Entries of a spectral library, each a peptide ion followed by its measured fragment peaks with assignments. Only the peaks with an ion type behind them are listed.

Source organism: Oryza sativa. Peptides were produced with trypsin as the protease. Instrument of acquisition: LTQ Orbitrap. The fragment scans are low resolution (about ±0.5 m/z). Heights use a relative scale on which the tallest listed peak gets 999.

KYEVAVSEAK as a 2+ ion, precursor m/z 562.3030
-----
> [218.13,215] = y2
> [275.29,47] = b2-NH3
> [292.18,64] = b2
> [403.29,42] = b3-H2O
> [404.32,57] = b3-NH3
> [421.29,142] = b3
> [434.28,162] = y4
> [503.34,61] = b4-NH3
> [533.38,96] = y5
> [553.70,767] = precursor-H2O++
> [591.25,43] = b5
> [604.35,223] = y6
> [605.35,36] = y6 M+1
> [685.46,132] = y7-H2O
> [690.37,102] = b6
> [691.30,61] = b6 M+1
> [703.44,259] = y7
> [704.39,65] = y7 M+1
> [777.52,33] = b7
> [832.51,549] = y8
> [833.46,151] = y8 M+1
> [906.44,370] = b8
> [907.45,138] = b8 M+1
> [977.57,96] = b9
> [995.43,999] = y9
> [996.54,429] = y9 M+1
-----
Confidence: 99%

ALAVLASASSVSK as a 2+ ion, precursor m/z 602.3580
-----
> [327.08,148] = a4
> [355.16,285] = b4
> [420.28,999] = y4
> [468.03,410] = b5
> [507.10,295] = y5
> [539.31,243] = b6
> [578.47,340] = y6
> [593.15,793] = precursor-H2O++
> [626.23,310] = b7
> [665.20,640] = y7
> [679.25,208] = b8-H2O
> [697.34,369] = b8
> [736.27,759] = y8
> [784.16,771] = b9
> [849.21,776] = y9
> [948.41,207] = y10
> [952.34,120] = b11-H2O
> [1057.30,260] = b12
-----
Confidence: 99%

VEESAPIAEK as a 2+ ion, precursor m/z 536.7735
-----
> [201.20,137] = a2
> [229.16,326] = b2
> [276.17,18] = y2
> [358.10,86] = b3
> [445.36,38] = b4
> [487.29,36] = y9++
> [498.14,55] = b5-H2O
> [516.18,145] = b5
> [517.32,28] = b5 M+1
> [528.15,733] = precursor-H2O++
> [557.37,272] = y5
> [558.41,85] = y5 M+1
> [628.37,117] = y6
> [629.37,28] = y6 M+1
> [715.38,272] = y7
> [716.40,109] = y7 M+1
> [826.30,52] = y8-H2O
> [844.34,999] = y8
> [845.37,416] = y8 M+1
-----
Confidence: 99%

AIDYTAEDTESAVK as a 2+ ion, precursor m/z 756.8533
-----
> [246.27,38] = y2
> [300.28,98] = b3
> [317.26,41] = y3
> [404.31,170] = y4
> [463.28,54] = b4
> [533.26,98] = y5
> [536.07,50] = a5
> [546.35,70] = b5-H2O
> [564.15,240] = b5
> [617.16,189] = b6-H2O or y6-NH3
> [634.33,169] = y6
> [635.21,219] = b6
> [655.83,299] = y12-H2O++
> [664.86,105] = y12++
> [721.19,179] = y13++
> [731.31,85] = y7-H2O
> [746.13,49] = b7-H2O
> [747.95,143] = precursor-H2O++
> [749.20,145] = y7
> [860.29,89] = y8-H2O
> [878.58,758] = y8
> [931.38,53] = y9-H2O
> [949.37,999] = y9
> [980.29,74] = b9
> [1032.33,86] = y10-H2O
> [1050.58,740] = y10
> [1168.52,174] = a11
> [1195.44,52] = y11-H2O
> [1196.35,109] = b11
> [1213.50,229] = y11
> [1267.29,140] = b12
> [1310.53,62] = y12-H2O
> [1328.55,438] = y12
> [1348.44,191] = b13-H2O
> [1366.48,597] = b13
-----
Confidence: 99%